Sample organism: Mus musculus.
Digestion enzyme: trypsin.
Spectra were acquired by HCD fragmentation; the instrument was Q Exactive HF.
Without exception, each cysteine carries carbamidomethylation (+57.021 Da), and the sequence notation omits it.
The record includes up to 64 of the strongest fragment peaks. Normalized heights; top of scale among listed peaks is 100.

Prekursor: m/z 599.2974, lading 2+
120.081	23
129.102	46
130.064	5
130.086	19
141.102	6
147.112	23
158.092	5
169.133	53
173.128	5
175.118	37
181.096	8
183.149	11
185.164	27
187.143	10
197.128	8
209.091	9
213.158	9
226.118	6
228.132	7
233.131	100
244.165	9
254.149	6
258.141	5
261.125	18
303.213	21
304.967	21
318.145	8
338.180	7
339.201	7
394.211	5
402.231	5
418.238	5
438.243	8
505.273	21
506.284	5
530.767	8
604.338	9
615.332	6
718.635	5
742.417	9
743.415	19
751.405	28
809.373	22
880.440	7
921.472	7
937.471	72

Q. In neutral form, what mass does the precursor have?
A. The calculation (m/z − 1.00728) × 2 returns 1196.580 Da.

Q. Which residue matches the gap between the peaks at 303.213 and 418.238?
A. The match is aspartate (D): gap 115.025, residue mass 115.027.

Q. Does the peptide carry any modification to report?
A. Yes, the peptide is modified: oxidation on M1.

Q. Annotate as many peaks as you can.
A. 147.112 is y_1, 303.213 is y_2, 418.238 is y_3, 505.273 is y_4, 604.338 is y_5, 751.405 is y_6, 880.440 is y_7, 937.471 is y_8, 261.125 is b_2, 318.145 is b_3, 129.102 is y_1-H2O, 130.086 is y_1-NH3, 197.128 is b_2-CH4SO, 254.149 is b_3-CH4SO, 233.131 is a_2, 120.081 is F immonium

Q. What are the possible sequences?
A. M[Oxidation]IGEFVSDRK
Confidence: 0.99

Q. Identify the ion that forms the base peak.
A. m/z 233.131 is identified as a_2, representing the first 2 residues (MI), charge 1+, minus CO.

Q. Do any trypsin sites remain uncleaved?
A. Total missed: 1 (after R9).

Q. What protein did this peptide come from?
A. Golgi-specific brefeldin A-resistance guanine nucleotide exchange factor 1 (Gbf1, Q6DFZ1), residues 750 to 759.

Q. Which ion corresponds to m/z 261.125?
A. The peak at m/z 261.125 is the ion b_2, which here means the first 2 residues (MI), charge 1+.